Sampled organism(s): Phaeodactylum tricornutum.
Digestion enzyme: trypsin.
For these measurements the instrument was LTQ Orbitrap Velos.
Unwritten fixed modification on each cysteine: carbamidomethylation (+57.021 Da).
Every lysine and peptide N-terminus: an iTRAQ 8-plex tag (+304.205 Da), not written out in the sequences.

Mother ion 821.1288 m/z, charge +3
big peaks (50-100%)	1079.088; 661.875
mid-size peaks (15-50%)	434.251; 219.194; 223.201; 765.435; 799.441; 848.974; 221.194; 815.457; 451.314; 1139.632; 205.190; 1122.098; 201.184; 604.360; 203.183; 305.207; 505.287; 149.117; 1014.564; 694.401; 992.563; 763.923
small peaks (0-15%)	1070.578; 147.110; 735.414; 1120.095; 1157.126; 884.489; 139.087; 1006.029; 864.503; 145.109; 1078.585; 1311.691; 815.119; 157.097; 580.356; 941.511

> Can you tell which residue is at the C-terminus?
K = lysine.

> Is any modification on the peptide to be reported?
None.

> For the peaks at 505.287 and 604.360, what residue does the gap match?
Observed difference: 99.073. Matching residue: valine (V). Residue mass: 99.068.

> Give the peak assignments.
y1 +K = 451.314, y2 +E = 580.356, y3 +N = 694.401, y4 +A = 765.435, y5 +V = 864.503, y7 +GA = 992.563, y8 +F = 1139.632, y10 +GD = 1311.691, y14++ = 1014.564, b1 +E = 434.251, b2 +A = 505.287, b3 +V = 604.360, b7++ = 661.875, b8++ +F = 735.414, b9++ +G = 763.923, b10++ +A = 799.441, b11++ +V = 848.974, b12++ +A = 884.489, b13++ +N = 941.511, b14++ +E = 1006.029, precursor-H2O+++ = 815.119, precursor-NH3+++ = 815.457

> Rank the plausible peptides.
EAVNKGDFGAVANEK (confident)

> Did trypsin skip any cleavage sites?
The sequence shows 1: after K5.

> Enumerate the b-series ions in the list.
b1, b2, b3, b7, b8, b9, b10, b11, b12, b13 and b14.

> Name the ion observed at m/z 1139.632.
m/z 1139.632 is labelled y8, which refers to the last 8 residues (FGAVANEK), charge 1+.

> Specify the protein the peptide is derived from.
Photosystem II Psb31 protein domain-containing protein (PTTT1_LOCUS8987, A0A8J9SXJ5), residues 58 to 72.